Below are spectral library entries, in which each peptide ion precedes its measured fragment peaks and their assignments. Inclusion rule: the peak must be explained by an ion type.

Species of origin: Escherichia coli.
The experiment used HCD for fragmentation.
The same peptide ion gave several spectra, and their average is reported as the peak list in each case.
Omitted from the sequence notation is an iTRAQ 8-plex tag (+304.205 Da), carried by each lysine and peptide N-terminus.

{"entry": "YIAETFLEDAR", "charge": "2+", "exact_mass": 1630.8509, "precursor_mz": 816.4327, "peak_mz": [1386.708,1164.594,1051.509,1029.554,980.472,882.486,864.475,851.428,781.440,750.378,652.396,603.312,581.359,553.364,490.227,468.274,440.279,361.184,344.157,305.210,302.135,284.124,249.124,246.157,229.130,175.120,158.093,136.076,102.055], "i": [37,199,173,27,56,37,24,85,54,34,58,30,116,36,20,418,126,85,24,84,15,18,18,999,61,213,77,51,15], "assignment": ["b9","y10","y9","b6","y8","b5","b5-H2O","y7","b4","y6","b3","y5","b2","a2","y4","b1","a1","y3","y3-NH3","intact tag","internal AET","internal AET-H2O","internal TF","y2","y2-NH3","y1","y1-NH3","immonium Y","immonium E"]}
How sure: 99%

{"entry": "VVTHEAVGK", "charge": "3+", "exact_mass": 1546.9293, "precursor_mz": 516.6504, "peak_mz": [807.490,678.449,607.411,604.400,586.389,508.341,503.351,490.332,471.275,451.319,435.755,404.282,376.290,371.233,368.159,362.229,305.212,267.111,239.116,157.099,110.073,102.056], "i": [33,79,68,157,130,155,124,20,95,91,188,204,27,135,21,64,92,41,45,38,999,35], "assignment": ["y5","y4","y3","b3","b3-H2O","y2","b2","y2-H2O","b6++","y1","b5++","b1","a1","b4++","internal THE","b4-H2O++","intact tag","internal HE","internal TH","internal VG","immonium H","immonium E"]}
How sure: 99%

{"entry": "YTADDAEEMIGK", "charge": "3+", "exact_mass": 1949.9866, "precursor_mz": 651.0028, "peak_mz": [1330.585,1199.542,1171.545,1070.498,941.454,870.417,755.388,752.467,640.362,621.425,569.325,551.313,508.340,468.276,451.318,440.281,403.148,305.211,302.100,259.094,241.083,201.088,187.073,173.093,159.078,145.101,136.076,104.054,102.056], "i": [55,329,36,264,262,385,131,81,94,278,106,55,999,321,235,70,37,150,60,195,89,105,56,44,38,123,73,370,518], "assignment": ["b9","b8","a8","b7","b6","b5","b4","y4","b3","y3","b2","b2-H2O","y2","b1","y1","a1","internal TADD","intact tag","internal ADD","internal EE","internal EE-H2O","internal AE","internal AD","internal TA","internal AD-CO","internal TA-CO","immonium Y","immonium M","immonium E"]}
How sure: 99%

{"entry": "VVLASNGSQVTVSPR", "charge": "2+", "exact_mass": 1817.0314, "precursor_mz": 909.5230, "peak_mz": [1027.520,930.503,774.503,687.474,658.396,616.435,588.441,559.324,503.350,475.354,458.274,404.280,376.285,359.207,342.181,305.211,272.173,255.146,175.120,101.072], "i": [16,418,27,85,28,196,29,58,433,76,35,999,167,84,53,346,100,86,145,52], "assignment": ["y10-NH3","y9","b5","b4","y6","b3","a3","y5","b2","a2","y4","b1","a1","y3","y3-NH3","intact tag","y2","y2-NH3","y1","immonium Q"]}
How sure: 99%